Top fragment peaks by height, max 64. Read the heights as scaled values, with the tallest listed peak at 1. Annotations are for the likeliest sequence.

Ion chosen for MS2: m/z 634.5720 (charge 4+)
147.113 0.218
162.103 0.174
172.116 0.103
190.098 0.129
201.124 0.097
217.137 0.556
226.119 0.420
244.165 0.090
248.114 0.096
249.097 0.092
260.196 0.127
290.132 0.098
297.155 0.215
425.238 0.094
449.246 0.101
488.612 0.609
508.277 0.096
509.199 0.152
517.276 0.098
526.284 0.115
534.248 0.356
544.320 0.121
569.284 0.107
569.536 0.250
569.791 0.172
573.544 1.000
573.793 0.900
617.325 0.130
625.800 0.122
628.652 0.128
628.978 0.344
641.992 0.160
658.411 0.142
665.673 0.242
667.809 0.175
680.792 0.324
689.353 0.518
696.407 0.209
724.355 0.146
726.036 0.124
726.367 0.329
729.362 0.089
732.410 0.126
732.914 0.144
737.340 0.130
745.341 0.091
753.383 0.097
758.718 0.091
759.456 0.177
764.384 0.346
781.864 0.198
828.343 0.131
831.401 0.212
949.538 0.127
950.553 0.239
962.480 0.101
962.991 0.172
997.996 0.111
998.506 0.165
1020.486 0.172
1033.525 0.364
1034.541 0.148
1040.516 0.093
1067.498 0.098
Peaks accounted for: 544.32 is y5 | 732.41 is y13^2 | 488.61 is y13^3 | 962.48 is y17^2 | 641.99 is y17^3 | 998.00 is y18^2 | 665.67 is y18^3 | 1033.53 is y19^2 | 689.35 is y19^3 | 764.38 is y21^3 | 573.54 is y21^4 | 217.14 is a2 | 297.16 is internal-PQA | 573.79 is y21^4 13C | 732.91 is y13^2 13C | 962.99 is y17^2 13C | 998.51 is y18^2 13C
Leading candidate: MLPQAATEDDIRGQLQSHGIQAR (strong)
Mods: none; Calculated monoisotopic mass: 2534.2660 Da; Backbone bonds with an ion: 6 of 22; Protein's organism: Bos taurus; Measured neutral mass: 2534.259 Da

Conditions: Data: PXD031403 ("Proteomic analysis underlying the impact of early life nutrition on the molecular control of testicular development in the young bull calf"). The sample material stems from Bos taurus. Sample details: material: testes parenchyma. Enzymatic digestion was performed using trypsin. The instrument was Q Exactive, and the fragmentation method was HCD.